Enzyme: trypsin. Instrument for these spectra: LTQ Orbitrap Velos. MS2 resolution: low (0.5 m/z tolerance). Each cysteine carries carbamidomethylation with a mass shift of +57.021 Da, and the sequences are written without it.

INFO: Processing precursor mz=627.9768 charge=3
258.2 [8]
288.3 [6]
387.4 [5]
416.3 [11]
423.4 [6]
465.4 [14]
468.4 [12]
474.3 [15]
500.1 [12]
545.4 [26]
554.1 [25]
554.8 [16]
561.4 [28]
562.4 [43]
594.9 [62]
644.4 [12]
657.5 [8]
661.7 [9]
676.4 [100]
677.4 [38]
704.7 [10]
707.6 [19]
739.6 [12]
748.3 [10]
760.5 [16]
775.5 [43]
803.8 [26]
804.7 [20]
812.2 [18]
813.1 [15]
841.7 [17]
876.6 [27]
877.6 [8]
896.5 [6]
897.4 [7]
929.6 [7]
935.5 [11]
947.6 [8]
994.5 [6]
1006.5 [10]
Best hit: AWKEQ[Deamidated]YGAATVDSWLR, 90%
Modified residues: deamidation on Q5
Formula: C86H124N22O26
Monoisotopic mass: 1880.9057 Da
Explained intensity: 60%
Bonds covered: 9 of 15
Measured neutral mass: 1880.909 Da
Peak assignments: 676.4 y5, 594.9 b11-H2O²⁺, 775.5 y6, 677.4 y5 M+1, 561.4 y4, 876.6 y7, 545.4 b10-H2O²⁺, 474.3 y3, 465.4 y8-H2O²⁺, 468.4 b8²⁺, 644.4 b5, 935.5 b8, 1006.5 b9, 704.7 b13²⁺, 661.7 b12²⁺, 877.6 y7 M+1, 947.6 y8, 258.2 b2, 929.6 y8-H2O, 288.3 y2